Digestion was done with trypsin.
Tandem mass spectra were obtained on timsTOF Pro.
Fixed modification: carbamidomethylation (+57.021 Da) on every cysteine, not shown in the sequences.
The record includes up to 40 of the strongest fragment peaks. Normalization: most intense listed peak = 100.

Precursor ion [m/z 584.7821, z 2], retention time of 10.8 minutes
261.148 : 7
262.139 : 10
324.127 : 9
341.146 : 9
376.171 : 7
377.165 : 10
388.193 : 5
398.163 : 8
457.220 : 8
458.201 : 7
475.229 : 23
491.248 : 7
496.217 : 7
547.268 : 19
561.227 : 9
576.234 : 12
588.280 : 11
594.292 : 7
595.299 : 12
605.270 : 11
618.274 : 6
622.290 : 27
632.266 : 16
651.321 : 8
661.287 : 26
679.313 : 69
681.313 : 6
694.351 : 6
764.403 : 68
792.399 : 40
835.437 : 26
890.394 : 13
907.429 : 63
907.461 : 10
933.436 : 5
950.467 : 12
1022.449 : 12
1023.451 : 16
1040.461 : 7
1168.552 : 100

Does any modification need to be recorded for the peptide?
No, there is none to report.

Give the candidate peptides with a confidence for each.
RSGSSFGIDDK [99%]

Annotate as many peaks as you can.
262.139 -> y2 | 377.165 -> y3 | 388.193 -> b4 | 457.220 -> b5-18 | 458.201 -> b5-17 | 475.229 -> b5 | 547.268 -> y5 | 605.270 -> b6-17 | 622.290 -> b6 | 651.321 -> a7 | 679.313 -> b7 | 694.351 -> y6 | 764.403 -> a8 | 792.399 -> b8 | 890.394 -> b9-17 | 907.429 -> b9 | 1022.449 -> b10 | 1168.552 -> parent

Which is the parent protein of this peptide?
C3/C5 convertase (LOC106563698, A0A1S3L2E5, Salmo salar), residues 171 to 181 (other genes whose proteins hold it: 3).

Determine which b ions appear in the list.
b4, b5, b6, b7, b8, b9 and b10.

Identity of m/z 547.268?
What appears at m/z 547.268 is y5, namely the last 5 residues (GIDDK), charge 1+.